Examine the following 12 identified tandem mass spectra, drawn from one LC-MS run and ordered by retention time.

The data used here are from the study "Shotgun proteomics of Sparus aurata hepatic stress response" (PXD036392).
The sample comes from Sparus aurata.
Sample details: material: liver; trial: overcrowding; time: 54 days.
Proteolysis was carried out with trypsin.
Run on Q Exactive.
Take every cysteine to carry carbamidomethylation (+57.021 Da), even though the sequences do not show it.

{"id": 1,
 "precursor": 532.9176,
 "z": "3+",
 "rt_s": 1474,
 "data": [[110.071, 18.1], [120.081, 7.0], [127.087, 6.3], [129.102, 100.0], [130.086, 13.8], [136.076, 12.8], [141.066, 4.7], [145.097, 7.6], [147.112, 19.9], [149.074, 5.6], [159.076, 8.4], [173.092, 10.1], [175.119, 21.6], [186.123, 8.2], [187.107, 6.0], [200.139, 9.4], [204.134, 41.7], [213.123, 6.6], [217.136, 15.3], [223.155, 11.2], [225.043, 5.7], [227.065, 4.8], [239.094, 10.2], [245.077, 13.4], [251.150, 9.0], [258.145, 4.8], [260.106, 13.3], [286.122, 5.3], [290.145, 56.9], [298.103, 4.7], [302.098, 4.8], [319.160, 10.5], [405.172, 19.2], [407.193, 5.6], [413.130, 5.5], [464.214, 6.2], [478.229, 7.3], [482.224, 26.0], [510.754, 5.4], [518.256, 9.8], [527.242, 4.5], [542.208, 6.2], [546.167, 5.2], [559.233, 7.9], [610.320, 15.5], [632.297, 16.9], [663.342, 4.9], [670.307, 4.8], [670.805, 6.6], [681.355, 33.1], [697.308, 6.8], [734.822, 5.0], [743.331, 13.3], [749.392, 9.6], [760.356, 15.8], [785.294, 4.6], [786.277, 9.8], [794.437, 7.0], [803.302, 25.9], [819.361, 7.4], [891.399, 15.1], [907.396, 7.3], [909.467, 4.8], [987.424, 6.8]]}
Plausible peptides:
1. KEDADEDIAKYDGK - 0.99
Marked peaks: 147.112 y1+; 204.134 y2+; 319.160 y3+; 482.224 y4+; 610.320 y5+; 681.355 y6+; 794.437 y7+; 909.467 y8+; 670.307 y12++; 734.822 y13++; 258.145 b2+; 559.233 b5+; 803.302 b7+; 987.424 b9+; 697.308 b12++; 129.102 y1-H2O+; 130.086 y1-NH3+; 186.123 y2-H2O+; 187.107 y2-NH3+; 464.214 y4-H2O+; 663.342 y6-H2O+; 510.754 y9-H2O++; 542.208 b5-NH3+; 785.294 b7-H2O+; 786.277 b7-NH3+; 527.242 precursor-NH3+++; 302.098 internal DAD; 407.193 internal KYD; 478.229 internal AKYD; 136.076 immonium Y; 670.805 y12++ isotope

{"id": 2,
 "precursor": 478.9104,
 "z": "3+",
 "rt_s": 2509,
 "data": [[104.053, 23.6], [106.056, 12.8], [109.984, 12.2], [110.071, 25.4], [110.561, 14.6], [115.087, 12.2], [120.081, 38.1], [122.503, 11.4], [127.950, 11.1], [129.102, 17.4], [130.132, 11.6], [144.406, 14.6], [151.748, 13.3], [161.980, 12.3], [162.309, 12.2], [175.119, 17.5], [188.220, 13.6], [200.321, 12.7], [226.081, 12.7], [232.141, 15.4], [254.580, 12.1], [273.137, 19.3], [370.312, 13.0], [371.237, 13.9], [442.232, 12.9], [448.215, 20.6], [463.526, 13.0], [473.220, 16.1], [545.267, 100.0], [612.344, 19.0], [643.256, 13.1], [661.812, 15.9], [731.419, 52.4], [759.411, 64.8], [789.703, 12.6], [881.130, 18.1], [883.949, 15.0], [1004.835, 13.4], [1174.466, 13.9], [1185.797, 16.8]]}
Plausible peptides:
1. LSSRPAFMPSEGR - 0.99
Marked peaks: 175.119 y1+; 232.141 y2+; 448.215 y4+; 545.267 y5+; 273.137 y5++; 612.344 b6+; 759.411 b7+; 731.419 a7+; 104.053 immonium M; 120.081 immonium F

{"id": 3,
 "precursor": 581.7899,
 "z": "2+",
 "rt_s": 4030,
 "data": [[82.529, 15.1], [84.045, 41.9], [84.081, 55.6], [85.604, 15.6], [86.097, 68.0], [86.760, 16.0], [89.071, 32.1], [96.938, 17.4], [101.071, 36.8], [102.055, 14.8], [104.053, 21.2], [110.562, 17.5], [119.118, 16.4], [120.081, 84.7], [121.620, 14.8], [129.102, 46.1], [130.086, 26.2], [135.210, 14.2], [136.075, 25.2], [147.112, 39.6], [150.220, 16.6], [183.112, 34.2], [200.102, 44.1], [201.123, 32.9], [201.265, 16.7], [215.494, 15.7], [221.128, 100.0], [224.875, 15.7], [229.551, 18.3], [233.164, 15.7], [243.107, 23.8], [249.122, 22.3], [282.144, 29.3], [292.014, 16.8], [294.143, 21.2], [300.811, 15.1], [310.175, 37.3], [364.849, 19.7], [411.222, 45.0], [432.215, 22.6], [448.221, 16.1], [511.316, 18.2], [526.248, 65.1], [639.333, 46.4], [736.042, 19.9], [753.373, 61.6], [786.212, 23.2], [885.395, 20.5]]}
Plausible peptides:
1. [Gln->pyro-Glu]-QVAQNLDTYK - 0.99
Marked peaks: 147.112 y1+; 310.175 y2+; 411.222 y3+; 526.248 y4+; 639.333 y5+; 753.373 y6+; 282.144 b3+; 129.102 y1-H2O+; 130.086 y1-NH3+; 432.215 y7-H2O++; 84.045 a1+; 183.112 a2+; 84.081 immonium K-NH3; 86.097 immonium L/I; 101.071 immonium Q; 136.075 immonium Y

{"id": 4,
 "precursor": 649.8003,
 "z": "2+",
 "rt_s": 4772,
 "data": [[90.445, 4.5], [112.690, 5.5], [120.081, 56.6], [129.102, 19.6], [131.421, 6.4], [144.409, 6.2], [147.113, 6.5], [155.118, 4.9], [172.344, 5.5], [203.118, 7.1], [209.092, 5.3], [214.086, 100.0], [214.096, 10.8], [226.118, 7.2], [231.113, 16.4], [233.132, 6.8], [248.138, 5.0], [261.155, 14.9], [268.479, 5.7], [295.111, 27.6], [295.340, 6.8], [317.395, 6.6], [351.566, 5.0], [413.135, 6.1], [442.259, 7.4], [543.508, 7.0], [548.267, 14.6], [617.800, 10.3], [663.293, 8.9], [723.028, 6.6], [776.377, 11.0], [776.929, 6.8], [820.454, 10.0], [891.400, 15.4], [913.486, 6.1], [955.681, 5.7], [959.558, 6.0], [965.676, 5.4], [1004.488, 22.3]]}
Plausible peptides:
1. FM[Oxidation]LDLDGTENK - 0.99
Marked peaks: 147.113 y1+; 261.155 y2+; 548.267 y5+; 663.293 y6+; 776.377 y7+; 891.400 y8+; 1004.488 y9+; 295.111 b2+; 129.102 y1-H2O+; 231.113 b2-CH4SO+; 617.800 precursor-CH4SO++; 120.081 immonium F

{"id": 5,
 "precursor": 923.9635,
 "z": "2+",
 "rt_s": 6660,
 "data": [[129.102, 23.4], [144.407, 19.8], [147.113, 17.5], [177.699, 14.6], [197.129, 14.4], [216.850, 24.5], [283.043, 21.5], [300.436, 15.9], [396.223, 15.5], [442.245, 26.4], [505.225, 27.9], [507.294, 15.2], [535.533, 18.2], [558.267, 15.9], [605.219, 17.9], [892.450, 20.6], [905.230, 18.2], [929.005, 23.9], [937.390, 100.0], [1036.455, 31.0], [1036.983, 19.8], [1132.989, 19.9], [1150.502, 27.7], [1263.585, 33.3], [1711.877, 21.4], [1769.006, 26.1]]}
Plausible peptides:
1. GLAQTLLNVPYGDGDGEK - 0.90
Marked peaks: 147.113 y1+; 505.225 y5+; 937.390 y9+; 1036.455 y10+; 1150.502 y11+; 1263.585 y12+; 129.102 y1-H2O+; 605.219 internal PYGDGD

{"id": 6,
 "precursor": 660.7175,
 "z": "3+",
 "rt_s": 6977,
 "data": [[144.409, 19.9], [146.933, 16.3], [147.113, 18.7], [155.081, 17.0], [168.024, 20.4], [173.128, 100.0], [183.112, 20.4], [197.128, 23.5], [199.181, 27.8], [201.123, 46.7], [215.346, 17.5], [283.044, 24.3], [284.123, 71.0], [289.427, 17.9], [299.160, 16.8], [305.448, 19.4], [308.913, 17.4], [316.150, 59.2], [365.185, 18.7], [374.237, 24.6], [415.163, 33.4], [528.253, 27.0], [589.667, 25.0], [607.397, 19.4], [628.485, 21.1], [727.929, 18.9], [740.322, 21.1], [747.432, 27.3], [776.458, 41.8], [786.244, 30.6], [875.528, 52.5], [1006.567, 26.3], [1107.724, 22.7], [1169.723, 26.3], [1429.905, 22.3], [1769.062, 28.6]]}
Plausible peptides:
1. TVDLPGEVGKADILVVGIGK - 0.90
Marked peaks: 147.113 y1+; 374.237 y4+; 1169.723 y12+; 727.929 y15++; 776.458 y16++; 201.123 b2+; 316.150 b3+; 183.112 b2-H2O+; 173.128 a2+; 284.123 internal PGE

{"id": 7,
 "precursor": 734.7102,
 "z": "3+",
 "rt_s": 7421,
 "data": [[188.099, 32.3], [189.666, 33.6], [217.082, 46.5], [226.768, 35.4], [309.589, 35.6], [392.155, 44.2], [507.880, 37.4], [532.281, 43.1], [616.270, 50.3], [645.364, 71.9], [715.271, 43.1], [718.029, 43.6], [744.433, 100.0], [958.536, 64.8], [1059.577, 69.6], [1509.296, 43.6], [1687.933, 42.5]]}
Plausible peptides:
1. YNNLQPGDQLTDVVLNVSGR - 0.90
Marked peaks: 532.281 y5+; 645.364 y6+; 744.433 y7+; 958.536 y9+; 1059.577 y10+; 392.155 b3+; 616.270 b5-NH3+; 217.082 internal TD

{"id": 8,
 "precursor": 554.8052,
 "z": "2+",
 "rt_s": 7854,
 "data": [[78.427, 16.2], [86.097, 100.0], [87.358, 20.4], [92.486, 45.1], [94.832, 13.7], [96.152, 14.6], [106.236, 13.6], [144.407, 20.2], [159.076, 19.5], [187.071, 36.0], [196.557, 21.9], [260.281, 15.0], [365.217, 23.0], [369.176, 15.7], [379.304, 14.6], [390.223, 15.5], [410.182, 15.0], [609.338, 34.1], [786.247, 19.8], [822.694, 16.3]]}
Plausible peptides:
1. DAISIPFFAK - 0.90
Marked peaks: 365.217 y3+; 609.338 y5+; 187.071 b2+; 369.176 b4-H2O+; 159.076 a2+; 86.097 immonium L/I

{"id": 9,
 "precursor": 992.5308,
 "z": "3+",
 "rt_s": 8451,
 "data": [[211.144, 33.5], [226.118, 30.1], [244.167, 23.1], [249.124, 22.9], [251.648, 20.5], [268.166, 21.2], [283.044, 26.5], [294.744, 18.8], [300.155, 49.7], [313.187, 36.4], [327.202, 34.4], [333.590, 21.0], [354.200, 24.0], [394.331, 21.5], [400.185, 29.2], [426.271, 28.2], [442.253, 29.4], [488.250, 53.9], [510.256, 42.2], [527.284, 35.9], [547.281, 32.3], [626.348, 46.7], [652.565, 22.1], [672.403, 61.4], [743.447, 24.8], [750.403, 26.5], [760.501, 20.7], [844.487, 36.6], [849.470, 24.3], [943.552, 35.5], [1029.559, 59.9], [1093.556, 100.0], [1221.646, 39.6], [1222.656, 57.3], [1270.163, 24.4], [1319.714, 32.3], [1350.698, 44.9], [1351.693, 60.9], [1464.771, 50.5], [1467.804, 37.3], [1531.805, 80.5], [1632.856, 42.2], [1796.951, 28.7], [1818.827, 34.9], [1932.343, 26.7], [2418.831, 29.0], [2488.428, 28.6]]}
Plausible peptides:
1. ADIINVVSGPITYTPDLLPM[Oxidation]VGPHQGVR - 0.90
Marked peaks: 750.403 y7+; 849.470 y8+; 1093.556 y10+; 547.281 y10++; 1319.714 y12+; 1531.805 y14+; 1632.856 y15+; 300.155 b3+; 527.284 b5+; 626.348 b6+; 1351.693 b26++; 1029.559 y10-CH4SO+; 1467.804 y14-CH4SO+; 510.256 b5-NH3+; 268.166 internal GPI; 313.187 internal NVV; 327.202 internal INV; 426.271 internal INVV

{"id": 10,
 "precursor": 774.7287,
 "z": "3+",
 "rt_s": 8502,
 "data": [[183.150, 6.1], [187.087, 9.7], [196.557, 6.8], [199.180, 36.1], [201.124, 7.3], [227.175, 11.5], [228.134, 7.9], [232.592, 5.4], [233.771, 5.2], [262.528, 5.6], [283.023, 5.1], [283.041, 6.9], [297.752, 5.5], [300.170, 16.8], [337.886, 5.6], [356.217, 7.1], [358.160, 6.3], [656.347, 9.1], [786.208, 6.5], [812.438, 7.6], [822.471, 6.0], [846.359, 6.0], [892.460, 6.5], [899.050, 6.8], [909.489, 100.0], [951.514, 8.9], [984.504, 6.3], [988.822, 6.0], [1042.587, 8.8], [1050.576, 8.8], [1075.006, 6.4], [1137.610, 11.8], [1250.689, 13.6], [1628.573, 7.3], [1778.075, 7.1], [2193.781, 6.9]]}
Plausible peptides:
1. LIEDVEEMLNNLPGVTSVHGR - 0.90
Marked peaks: 656.347 y6+; 812.438 y8+; 909.489 y9+; 227.175 b2+; 356.217 b3+; 892.460 y9-NH3+; 199.180 a2+; 201.124 internal VT; 228.134 internal LN; 358.160 internal IED

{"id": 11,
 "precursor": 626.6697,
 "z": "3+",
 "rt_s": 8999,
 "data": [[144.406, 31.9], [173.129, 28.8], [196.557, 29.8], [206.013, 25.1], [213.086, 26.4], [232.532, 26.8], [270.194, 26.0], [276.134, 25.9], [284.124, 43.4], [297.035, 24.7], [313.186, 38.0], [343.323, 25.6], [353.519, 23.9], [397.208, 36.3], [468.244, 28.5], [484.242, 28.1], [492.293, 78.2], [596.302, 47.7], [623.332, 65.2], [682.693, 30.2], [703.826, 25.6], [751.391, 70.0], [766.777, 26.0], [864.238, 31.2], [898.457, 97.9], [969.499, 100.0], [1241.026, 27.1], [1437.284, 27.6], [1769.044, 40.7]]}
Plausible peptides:
1. LSPDAIAQLAFQMGFLR - 0.90
Marked peaks: 492.293 y4+; 623.332 y5+; 751.391 y6+; 898.457 y7+; 969.499 y8+; 484.242 b5+; 270.194 y2-H2O+; 173.129 a2+; 213.086 internal PD; 276.134 internal FQ; 284.124 internal PDA; 313.186 internal IAQ; 397.208 internal PDAI; 468.244 internal PDAIA; 596.302 internal PDAIAQ

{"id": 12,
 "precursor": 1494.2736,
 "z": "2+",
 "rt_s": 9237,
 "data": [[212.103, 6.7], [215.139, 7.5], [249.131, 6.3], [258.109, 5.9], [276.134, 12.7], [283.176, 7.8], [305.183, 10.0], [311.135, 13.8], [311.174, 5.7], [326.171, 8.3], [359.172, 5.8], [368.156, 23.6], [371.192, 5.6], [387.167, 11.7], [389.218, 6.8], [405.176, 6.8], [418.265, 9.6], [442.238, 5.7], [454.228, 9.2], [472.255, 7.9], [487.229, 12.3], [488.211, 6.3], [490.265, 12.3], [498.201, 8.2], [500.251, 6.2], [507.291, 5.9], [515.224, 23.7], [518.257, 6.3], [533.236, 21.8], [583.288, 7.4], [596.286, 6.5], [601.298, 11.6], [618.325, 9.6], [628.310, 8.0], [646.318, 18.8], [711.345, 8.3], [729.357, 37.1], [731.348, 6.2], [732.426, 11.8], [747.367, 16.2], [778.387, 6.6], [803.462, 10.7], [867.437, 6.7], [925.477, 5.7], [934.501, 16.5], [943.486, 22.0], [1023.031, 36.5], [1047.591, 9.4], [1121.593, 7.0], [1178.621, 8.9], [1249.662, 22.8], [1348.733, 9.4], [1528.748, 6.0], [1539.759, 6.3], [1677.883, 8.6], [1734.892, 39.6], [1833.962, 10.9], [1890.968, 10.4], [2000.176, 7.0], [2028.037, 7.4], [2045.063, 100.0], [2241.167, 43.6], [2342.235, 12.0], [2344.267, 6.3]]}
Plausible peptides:
1. EQAGFITPVPGGVGPMTVAMLMANTVLSAK - 0.99
Marked peaks: 305.183 y3+; 418.265 y4+; 732.426 y7+; 803.462 y8+; 934.501 y9+; 1047.591 y10+; 1178.621 y11+; 1249.662 y12+; 1348.733 y13+; 1677.883 y16+; 1734.892 y17+; 1833.962 y18+; 1890.968 y19+; 2045.063 y21+; 1023.031 y21++; 2241.167 y23+; 2342.235 y24+; 258.109 b2+; 533.236 b5+; 646.318 b6+; 747.367 b7+; 943.486 b9+; 2028.037 y21-NH3+; 311.135 b3-H2O+; 368.156 b4-H2O+; 515.224 b5-H2O+; 628.310 b6-H2O+; 729.357 b7-H2O+; 925.477 b9-H2O+; 618.325 a6+; 212.103 internal PGG; 215.139 internal IT; 276.134 internal AGF; 387.167 internal GPMT; 389.218 internal AGFI; 500.251 internal PMTVA; 507.291 internal PVPGGV